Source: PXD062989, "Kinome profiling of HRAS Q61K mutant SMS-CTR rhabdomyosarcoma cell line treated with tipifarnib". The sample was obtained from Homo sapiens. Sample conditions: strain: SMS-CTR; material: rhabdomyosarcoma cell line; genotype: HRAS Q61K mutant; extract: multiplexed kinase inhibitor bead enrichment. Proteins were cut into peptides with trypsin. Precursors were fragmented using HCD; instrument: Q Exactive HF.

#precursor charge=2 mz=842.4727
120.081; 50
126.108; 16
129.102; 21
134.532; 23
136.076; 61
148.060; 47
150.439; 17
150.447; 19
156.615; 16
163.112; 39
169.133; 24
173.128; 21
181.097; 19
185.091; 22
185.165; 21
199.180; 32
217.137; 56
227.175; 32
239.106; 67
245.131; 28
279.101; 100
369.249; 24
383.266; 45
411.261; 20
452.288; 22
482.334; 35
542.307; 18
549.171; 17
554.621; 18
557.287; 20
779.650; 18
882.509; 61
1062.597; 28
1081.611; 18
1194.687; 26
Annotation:
y1: 148.060
a2: 199.180
b2: 227.175
y2: 279.101
internal LGVV: 369.249
b4: 383.266
internal PTLV: 411.261
b5: 482.334
b9: 882.509
b11-18: 1062.597
Rank 1: LLGVVSQGQPTLVIME, probability 0.90
Modified residues: none
Formula: C75H130N18O23S
Mass error: +1.9 ppm
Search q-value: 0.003
Residues whose order the peaks leave open: G3-V4, S6-Q9, P10-I14